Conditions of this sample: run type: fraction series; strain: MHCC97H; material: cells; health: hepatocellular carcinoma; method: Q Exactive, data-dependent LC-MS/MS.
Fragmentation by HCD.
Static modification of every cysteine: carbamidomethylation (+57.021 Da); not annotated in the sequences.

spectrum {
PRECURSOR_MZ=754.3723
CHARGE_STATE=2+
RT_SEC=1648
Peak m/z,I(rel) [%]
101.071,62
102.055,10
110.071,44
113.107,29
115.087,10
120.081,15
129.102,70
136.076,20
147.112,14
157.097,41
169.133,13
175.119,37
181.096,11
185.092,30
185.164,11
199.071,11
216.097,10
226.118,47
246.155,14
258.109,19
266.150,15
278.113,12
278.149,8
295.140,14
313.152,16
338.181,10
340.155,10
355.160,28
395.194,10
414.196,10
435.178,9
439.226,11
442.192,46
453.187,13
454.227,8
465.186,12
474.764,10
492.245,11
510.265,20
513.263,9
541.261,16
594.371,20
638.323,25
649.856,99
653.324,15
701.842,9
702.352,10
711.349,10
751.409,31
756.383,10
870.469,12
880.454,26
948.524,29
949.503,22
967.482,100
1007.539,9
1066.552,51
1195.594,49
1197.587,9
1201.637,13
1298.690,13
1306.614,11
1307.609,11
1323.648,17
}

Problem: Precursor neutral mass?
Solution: It comes to 1506.730 Da, via (m/z − 1.00728) × 2.

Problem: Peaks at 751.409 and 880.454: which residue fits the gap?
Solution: A difference of 129.045 is observed; it matches glutamate (E), residue mass 129.043.

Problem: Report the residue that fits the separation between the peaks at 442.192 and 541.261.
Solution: That is a gap of 99.069, so it matches valine (V) (residue mass 99.068).

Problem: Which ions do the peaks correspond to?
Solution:
175.12 y1
338.18 y2
439.23 y3
510.27 y4
638.32 y5
751.41 y6
880.45 y7
967.48 y8
1066.55 y9
1195.59 y10
1323.65 y11
185.09 b2
313.15 b3
442.19 b4
541.26 b5
1306.61 y11-NH3
653.32 y11-H2O++
701.84 y12-H2O++
702.35 y12-NH3++
295.14 b3-H2O
157.10 a2
414.20 a4
513.26 a5
226.12 int(PQ)
258.11 int(QE)
355.16 int(PQE)
454.23 int(PQEV)
101.07 imm(Q)
102.06 imm(E)
136.08 imm(Y)
1307.61 y11-NH3 isotope

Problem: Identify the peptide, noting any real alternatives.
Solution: SPQEVSELQATYR
How sure: very strong, 99%
Alternatives: none

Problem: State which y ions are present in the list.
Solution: y1, y2, y3, y4, y5, y6, y7, y8, y9, y10 and y11.

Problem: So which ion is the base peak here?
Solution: That peak, m/z 967.482, is y8: the last 8 residues (SELQATYR), charge 1+.

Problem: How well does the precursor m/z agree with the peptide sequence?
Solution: The theoretical value, m/z 754.3730, yields a relative error of -0.9 ppm.

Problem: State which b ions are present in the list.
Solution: b2, b3, b4 and b5.